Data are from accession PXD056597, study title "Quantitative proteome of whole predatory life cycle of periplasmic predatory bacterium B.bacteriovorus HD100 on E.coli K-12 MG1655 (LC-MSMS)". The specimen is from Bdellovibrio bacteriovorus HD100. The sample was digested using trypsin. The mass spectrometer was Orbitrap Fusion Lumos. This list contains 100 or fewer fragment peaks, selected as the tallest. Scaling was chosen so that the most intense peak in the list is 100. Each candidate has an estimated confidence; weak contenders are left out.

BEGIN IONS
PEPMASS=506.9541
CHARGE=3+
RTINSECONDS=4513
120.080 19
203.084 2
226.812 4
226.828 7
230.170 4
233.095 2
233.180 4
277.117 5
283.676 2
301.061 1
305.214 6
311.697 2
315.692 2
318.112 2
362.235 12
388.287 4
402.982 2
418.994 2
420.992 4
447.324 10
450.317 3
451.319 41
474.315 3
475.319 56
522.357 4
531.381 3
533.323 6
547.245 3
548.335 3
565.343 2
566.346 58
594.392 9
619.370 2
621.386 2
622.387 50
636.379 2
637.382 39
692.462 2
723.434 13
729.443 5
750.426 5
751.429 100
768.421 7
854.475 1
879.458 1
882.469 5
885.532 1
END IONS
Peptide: (+304.21)-GLFEMADK(+304.21)
Confidence in the match: very strong
Calculated monoisotopic mass: 1517.8409 Da; Precursor error: -0.3 ppm; Share of listed intensity explained: 85%; Bond coverage: 7 of 7; Protein: Nitrogen fixation specific regulatory protein NifA (nifA, Q6MRD2); Measured neutral mass: 1517.840 Da
Peak assignments: imm(F) at 120.080, internal MA at 203.084, internal FE at 277.117, y2++ at 283.676, tag ion at 305.214, internal MAD at 318.112, b1+ at 362.235, a2+ at 447.324, y1+ at 451.319, b2+ at 475.319, y2-H2O+ at 548.335, y2+ at 566.346, a3+ at 594.392, y3-H2O+ at 619.370, b3+ at 622.387, y3+ at 637.382, a4+ at 723.434, b4+ at 751.429, y4+ at 768.421, a5+ at 854.475, y5-H2O+ at 879.458, b5+ at 882.469